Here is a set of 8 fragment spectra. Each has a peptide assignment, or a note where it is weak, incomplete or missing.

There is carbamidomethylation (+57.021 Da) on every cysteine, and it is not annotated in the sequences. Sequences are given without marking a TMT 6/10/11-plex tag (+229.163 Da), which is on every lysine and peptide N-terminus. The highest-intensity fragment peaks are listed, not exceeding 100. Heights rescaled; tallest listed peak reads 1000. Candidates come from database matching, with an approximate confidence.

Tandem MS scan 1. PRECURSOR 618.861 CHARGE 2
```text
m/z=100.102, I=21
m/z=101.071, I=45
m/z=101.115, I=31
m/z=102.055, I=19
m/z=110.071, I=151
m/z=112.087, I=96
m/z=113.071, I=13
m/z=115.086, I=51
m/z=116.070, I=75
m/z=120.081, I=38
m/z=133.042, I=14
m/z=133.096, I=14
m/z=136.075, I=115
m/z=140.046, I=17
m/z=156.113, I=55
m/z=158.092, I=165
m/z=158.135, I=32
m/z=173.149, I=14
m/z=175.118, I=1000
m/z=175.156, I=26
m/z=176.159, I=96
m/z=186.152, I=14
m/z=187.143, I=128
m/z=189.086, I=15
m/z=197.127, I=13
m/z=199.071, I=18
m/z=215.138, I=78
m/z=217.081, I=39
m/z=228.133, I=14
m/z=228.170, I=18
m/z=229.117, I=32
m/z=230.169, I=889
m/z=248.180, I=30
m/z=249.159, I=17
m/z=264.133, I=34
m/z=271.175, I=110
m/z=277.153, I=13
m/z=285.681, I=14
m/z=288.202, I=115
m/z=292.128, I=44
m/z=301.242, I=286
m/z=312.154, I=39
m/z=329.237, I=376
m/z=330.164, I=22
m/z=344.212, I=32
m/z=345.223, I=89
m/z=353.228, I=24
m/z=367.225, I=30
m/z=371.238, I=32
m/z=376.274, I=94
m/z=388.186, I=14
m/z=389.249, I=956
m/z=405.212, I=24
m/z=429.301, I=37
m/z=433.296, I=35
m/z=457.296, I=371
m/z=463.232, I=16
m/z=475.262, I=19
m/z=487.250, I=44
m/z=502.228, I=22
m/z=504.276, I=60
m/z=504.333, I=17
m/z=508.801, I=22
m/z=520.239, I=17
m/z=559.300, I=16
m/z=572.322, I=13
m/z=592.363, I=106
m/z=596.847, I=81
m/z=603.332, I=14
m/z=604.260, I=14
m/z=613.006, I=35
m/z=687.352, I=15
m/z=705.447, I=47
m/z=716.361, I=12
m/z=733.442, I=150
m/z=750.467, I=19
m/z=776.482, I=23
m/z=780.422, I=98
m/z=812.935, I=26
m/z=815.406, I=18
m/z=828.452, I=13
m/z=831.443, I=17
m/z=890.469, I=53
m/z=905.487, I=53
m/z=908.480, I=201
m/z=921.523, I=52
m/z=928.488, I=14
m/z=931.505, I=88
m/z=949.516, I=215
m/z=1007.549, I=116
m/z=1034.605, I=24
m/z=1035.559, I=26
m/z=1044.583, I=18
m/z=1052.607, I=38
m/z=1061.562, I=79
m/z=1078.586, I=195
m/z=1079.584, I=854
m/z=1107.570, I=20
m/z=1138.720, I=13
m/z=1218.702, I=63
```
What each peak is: 175.12 (y1 +R), 288.20 (y2 +L), 389.25 (y3 +T), 504.28 (y4 +D), 780.42 (y6 +YI), 908.48 (y7 +Q), 329.24 (b1 +V), 457.30 (b2 +Q), 733.44 (b4 +YI), 949.52 (b6 +DT), 158.09 (y1-NH3), 271.18 (y2-NH3), 371.24 (y3-H2O), 487.25 (y4-NH3), 890.47 (y7-H2O), 603.33 (b3-NH3), 831.44 (b5-NH3), 931.51 (b6-H2O), 1044.58 (b7-H2O), 301.24 (a1), 429.30 (a2), 592.36 (a3), 705.45 (a4), 921.52 (a6), 187.14 (int TL-CO), 189.09 (int DT-CO), 197.13 (int TL-H2O), 199.07 (int DT-H2O), 215.14 (int TL), 217.08 (int DT), 229.12 (int ID), 249.16 (int YI-CO), 264.13 (int QY-CO), 277.15 (int YI), 292.13 (int QY), 312.15 (int IDT-H2O), 330.16 (int IDT), 405.21 (int QYI), 520.24 (int QYID), 101.07 (immonium Q), 112.09 (immonium R-NH3), 136.08 (immonium Y), 230.17 (tag ion)
Candidates:
- VQYIDTLR 90%

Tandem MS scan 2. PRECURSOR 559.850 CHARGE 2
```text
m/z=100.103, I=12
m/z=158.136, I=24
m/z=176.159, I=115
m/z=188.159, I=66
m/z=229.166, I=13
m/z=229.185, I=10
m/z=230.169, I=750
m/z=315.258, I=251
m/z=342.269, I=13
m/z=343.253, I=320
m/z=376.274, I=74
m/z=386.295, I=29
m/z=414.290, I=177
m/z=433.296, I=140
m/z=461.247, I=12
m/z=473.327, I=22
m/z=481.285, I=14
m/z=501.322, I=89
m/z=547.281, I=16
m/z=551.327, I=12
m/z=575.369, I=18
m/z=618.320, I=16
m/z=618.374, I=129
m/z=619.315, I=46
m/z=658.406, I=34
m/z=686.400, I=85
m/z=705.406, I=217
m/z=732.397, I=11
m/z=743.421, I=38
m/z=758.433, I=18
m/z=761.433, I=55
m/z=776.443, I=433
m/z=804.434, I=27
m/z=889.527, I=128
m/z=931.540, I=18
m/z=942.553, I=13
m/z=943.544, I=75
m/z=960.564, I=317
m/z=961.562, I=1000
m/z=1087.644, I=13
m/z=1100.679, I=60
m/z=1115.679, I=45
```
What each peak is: 376.27 (y1 +K), 433.30 (y2 +G), 618.37 (y4 +GQ), 705.41 (y5 +S), 776.44 (y6 +A), 343.25 (b1 +I), 414.29 (b2 +A), 501.32 (b3 +S), 686.40 (b5 +GQ), 743.42 (b6 +G), 758.43 (y6-H2O), 315.26 (a1), 386.30 (a2), 473.33 (a3), 658.41 (a5), 230.17 (tag ion)
Candidates:
- IASGQGK 70%

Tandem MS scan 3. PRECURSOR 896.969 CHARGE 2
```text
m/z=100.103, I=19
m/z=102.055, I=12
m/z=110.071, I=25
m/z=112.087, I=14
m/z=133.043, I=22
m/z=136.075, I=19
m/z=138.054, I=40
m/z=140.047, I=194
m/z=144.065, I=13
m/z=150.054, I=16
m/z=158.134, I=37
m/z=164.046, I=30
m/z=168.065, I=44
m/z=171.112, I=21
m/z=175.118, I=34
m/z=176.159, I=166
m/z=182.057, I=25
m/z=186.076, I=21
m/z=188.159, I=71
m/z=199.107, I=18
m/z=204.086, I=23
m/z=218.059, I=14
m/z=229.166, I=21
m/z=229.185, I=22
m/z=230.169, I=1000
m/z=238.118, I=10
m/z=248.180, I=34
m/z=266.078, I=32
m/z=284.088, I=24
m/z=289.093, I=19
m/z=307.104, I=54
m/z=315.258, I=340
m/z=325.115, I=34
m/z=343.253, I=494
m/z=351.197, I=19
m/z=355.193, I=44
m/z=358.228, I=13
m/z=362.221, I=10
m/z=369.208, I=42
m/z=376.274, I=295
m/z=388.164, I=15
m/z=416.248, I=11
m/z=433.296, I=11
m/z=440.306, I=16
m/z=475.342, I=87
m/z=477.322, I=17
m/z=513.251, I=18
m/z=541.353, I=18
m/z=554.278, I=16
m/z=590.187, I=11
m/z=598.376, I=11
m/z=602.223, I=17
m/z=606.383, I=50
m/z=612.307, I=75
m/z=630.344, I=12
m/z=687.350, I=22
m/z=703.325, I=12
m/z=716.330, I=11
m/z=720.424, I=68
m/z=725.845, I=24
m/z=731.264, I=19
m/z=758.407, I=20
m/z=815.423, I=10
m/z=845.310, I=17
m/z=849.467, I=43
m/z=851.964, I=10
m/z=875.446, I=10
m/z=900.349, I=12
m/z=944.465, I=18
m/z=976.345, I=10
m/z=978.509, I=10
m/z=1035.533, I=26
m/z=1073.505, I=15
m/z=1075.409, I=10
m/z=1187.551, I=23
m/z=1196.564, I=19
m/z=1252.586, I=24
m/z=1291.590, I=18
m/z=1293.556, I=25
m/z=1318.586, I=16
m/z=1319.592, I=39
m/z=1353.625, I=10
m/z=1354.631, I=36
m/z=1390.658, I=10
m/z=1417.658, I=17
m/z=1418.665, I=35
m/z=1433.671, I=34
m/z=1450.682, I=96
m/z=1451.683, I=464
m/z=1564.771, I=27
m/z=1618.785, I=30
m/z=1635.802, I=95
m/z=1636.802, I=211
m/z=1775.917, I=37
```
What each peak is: nothing assigned
Candidates: unassigned

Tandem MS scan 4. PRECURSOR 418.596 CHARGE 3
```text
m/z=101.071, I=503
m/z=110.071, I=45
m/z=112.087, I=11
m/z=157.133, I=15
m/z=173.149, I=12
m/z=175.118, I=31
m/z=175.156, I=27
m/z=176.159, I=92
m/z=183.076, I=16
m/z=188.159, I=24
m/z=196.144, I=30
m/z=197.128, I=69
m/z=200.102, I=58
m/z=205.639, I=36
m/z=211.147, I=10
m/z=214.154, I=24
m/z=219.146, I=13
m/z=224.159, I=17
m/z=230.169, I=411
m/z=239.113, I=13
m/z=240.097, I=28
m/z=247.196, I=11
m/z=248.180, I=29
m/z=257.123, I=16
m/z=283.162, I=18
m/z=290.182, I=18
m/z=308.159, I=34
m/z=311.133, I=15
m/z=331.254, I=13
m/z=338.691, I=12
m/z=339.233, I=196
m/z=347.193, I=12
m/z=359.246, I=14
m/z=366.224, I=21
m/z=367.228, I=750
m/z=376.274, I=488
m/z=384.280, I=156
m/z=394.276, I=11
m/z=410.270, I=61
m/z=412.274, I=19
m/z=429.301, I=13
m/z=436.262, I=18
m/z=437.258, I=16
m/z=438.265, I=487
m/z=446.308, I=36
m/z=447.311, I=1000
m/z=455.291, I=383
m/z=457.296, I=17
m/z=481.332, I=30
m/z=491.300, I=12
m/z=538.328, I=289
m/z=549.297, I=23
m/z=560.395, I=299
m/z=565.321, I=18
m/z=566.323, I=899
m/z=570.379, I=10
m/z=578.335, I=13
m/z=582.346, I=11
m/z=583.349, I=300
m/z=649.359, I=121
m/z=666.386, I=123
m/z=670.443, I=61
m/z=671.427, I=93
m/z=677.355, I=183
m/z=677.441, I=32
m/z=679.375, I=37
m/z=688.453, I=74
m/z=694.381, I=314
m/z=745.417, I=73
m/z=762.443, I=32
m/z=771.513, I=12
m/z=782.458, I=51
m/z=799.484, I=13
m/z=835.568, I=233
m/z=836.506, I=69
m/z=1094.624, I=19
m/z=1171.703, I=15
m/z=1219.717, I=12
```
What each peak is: 376.27 (y1 +K), 447.31 (y2 +A), 224.16 (y2^2), 560.40 (y3 +L), 688.45 (y4 +Q), 367.23 (b1 +H), 438.27 (b2 +A), 566.32 (b3 +Q), 694.38 (b4 +Q), 359.25 (y1-NH3), 429.30 (y2-H2O), 670.44 (y4-H2O), 671.43 (y4-NH3), 799.48 (y5-NH3), 549.30 (b3-NH3), 677.36 (b4-NH3), 338.69 (b4-H2O^2), 339.23 (a1), 410.27 (a2), 538.33 (a3), 666.39 (a4), 200.10 (int AQ), 257.12 (int QQ), 101.07 (immonium Q), 110.07 (immonium H), 230.17 (tag ion)
Candidates:
- HAQQLAK 95%

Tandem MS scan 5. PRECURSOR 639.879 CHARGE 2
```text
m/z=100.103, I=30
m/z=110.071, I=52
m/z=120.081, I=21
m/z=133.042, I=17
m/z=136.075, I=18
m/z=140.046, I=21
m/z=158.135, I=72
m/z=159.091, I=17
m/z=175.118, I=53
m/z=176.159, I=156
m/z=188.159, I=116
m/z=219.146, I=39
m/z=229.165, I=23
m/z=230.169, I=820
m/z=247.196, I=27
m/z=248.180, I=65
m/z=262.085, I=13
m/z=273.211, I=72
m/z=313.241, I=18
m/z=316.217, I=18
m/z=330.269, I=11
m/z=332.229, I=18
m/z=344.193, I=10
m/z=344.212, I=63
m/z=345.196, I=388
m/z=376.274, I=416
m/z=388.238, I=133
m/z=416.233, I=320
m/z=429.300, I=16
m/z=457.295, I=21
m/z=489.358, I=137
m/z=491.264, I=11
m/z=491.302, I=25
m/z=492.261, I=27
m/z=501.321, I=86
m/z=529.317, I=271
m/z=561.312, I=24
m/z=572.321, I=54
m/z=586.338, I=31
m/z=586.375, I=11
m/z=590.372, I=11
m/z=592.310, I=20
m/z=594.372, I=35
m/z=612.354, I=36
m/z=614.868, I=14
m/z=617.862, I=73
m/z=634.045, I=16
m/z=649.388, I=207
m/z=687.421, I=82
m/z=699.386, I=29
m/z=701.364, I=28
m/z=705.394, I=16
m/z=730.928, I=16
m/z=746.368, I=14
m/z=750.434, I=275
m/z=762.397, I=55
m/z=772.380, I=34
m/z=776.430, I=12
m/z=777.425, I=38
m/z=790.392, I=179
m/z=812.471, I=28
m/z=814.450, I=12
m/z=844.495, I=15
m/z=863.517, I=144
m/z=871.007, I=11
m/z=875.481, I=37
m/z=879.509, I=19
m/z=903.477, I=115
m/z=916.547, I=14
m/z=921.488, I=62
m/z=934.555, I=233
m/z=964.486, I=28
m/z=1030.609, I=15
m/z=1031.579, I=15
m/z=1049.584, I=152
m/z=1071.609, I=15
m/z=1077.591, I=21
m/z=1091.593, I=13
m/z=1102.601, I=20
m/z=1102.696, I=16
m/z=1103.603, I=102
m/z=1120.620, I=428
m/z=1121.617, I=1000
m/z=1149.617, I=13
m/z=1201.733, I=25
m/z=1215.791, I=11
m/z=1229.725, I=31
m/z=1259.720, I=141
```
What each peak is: 376.27 (y1 +K), 489.36 (y2 +L), 649.39 (y3 +C), 750.43 (y4 +T), 863.52 (y5 +L), 934.56 (y6 +A), 345.20 (b1 +D), 416.23 (b2 +A), 529.32 (b3 +L), 790.39 (b5 +TC), 903.48 (b6 +L), 916.55 (y6-H2O), 612.35 (b4-H2O), 772.38 (b5-H2O), 388.24 (a2), 501.32 (a3), 762.40 (a5), 875.48 (a6), 133.04 (immonium C(cam)), 230.17 (tag ion)
Candidates:
- DALTCLK 90%

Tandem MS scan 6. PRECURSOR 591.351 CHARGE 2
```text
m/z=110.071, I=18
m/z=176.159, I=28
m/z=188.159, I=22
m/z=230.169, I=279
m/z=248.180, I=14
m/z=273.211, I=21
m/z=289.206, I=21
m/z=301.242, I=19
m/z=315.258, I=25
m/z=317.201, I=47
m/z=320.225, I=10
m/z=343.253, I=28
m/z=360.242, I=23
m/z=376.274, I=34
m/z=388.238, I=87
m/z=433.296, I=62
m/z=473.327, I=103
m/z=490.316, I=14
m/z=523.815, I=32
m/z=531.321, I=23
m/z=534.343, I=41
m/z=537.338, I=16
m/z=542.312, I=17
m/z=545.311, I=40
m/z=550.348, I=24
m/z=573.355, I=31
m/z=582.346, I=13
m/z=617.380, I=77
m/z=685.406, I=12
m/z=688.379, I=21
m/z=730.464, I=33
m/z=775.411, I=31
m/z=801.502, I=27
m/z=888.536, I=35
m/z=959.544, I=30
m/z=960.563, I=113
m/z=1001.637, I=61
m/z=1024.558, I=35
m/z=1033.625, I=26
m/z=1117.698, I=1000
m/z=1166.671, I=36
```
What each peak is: 376.27 (y1 +K), 433.30 (y2 +G), 534.34 (y3 +T), 317.20 (b1 +S), 388.24 (b2 +A), 617.38 (y4-CH4SO), 730.46 (y5-CH4SO), 801.50 (y6-CH4SO), 685.41 (b5-CH4SO), 289.21 (a1), 360.24 (a2), 473.33 (a3), 582.35 (precursor-H2O^2), 230.17 (tag ion)
Candidates:
- SALM[+15.9949]TGK 65%
- SAIM[+15.9949]TGK 10%
Mass alone cannot separate the I and L versions.

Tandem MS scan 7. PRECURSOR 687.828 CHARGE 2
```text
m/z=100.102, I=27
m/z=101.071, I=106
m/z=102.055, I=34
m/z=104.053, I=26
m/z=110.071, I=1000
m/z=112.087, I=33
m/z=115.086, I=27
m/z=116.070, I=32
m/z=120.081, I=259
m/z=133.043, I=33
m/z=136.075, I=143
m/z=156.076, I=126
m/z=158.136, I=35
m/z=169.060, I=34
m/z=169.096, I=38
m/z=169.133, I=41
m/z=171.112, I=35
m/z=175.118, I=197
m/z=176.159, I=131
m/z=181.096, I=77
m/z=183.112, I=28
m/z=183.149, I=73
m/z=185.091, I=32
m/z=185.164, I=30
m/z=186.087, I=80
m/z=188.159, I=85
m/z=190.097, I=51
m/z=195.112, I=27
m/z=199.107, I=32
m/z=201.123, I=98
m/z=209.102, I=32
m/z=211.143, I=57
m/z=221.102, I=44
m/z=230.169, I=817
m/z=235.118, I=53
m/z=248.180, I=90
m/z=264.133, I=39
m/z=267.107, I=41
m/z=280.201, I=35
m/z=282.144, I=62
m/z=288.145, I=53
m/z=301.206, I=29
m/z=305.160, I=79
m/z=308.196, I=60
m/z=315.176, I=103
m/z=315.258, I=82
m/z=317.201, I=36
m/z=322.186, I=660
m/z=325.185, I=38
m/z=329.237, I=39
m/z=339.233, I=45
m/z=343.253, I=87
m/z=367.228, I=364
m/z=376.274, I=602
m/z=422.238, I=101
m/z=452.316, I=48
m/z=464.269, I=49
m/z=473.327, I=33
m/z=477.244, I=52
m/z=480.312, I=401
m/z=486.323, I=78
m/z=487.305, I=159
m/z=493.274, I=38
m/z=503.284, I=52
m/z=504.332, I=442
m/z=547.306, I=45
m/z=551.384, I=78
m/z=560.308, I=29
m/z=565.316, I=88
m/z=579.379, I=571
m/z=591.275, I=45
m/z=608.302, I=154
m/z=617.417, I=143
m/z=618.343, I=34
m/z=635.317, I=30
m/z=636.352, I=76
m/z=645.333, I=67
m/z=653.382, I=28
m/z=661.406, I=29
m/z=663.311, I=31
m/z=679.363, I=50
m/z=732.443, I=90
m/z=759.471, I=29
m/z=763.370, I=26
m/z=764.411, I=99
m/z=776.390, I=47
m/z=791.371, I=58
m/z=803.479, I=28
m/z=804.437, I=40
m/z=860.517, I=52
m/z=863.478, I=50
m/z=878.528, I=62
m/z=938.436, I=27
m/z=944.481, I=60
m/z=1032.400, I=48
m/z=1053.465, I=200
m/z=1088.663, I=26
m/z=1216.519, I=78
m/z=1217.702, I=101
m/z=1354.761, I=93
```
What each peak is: 175.12 (y1 +R), 322.19 (y2 +F), 1032.40 (y7), 343.25 (b1 +I), 503.28 (b2 +C), 663.31 (b3 +C), 791.37 (b4 +Q), 938.44 (b5 +F), 1053.47 (b6 +D), 305.16 (y2-NH3), 315.26 (a1), 635.32 (a3), 101.07 (immonium Q), 112.09 (immonium R-NH3), 120.08 (immonium F), 133.04 (immonium C(cam)), 230.17 (tag ion)
Candidates:
- ICCQFDFR 85%

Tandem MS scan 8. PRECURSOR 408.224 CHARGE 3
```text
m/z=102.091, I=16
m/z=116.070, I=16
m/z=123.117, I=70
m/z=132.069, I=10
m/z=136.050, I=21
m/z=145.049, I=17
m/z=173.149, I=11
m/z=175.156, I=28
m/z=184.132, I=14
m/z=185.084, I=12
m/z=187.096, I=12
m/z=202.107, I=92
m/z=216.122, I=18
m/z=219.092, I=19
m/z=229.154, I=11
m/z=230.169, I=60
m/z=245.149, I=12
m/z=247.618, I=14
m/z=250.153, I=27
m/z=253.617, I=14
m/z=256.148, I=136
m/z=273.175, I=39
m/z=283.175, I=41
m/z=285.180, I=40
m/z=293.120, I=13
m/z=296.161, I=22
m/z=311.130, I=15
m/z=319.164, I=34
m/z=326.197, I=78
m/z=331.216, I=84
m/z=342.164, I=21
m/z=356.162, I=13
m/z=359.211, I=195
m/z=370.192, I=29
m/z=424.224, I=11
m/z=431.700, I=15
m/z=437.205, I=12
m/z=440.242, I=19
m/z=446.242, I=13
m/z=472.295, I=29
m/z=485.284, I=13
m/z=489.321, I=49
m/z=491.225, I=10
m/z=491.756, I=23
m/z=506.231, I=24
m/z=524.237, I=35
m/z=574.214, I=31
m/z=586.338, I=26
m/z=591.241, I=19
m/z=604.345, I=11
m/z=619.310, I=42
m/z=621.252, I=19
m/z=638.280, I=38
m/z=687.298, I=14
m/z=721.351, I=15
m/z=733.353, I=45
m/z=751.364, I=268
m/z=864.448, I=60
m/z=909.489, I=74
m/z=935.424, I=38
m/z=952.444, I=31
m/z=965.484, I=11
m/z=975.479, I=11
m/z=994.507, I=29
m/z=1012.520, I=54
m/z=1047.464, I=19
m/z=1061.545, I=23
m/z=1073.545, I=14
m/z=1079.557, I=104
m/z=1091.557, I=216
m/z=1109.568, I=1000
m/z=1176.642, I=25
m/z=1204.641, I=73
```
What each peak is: nothing assigned
Candidates: none found

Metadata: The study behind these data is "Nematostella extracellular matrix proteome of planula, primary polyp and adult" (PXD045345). Sample organism: Nematostella vectensis. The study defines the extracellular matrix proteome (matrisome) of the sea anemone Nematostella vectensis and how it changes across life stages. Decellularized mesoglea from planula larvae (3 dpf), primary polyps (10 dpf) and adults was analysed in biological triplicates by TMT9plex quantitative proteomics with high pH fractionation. The protease used was trypsin. These spectra were measured on Q Exactive.